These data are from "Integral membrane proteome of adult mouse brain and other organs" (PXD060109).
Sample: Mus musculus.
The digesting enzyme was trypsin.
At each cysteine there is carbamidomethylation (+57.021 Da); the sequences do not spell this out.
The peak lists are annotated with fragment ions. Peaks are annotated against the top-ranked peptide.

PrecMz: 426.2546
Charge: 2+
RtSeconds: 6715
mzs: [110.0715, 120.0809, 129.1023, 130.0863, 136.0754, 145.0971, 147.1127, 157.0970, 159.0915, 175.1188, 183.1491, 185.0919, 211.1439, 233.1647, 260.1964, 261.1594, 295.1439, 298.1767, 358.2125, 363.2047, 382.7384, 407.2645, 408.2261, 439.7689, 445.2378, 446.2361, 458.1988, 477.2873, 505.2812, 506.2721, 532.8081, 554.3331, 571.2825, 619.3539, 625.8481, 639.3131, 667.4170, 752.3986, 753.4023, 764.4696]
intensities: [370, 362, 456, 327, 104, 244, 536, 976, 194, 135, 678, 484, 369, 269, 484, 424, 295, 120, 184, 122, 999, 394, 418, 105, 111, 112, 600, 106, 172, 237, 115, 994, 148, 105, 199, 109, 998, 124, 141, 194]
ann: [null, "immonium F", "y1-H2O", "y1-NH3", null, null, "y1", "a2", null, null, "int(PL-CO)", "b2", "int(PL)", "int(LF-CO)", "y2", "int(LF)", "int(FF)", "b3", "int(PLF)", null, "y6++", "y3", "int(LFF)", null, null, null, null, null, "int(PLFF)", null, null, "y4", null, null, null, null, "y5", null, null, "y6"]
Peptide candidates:
1) SPLFFLK	99%
PTMs: none
Chemical formula: C44H66N8O9
Calculated monoisotopic mass: 850.4953 Da
Error: -0.7 ppm
Backbone bonds with an ion: 6 of 6
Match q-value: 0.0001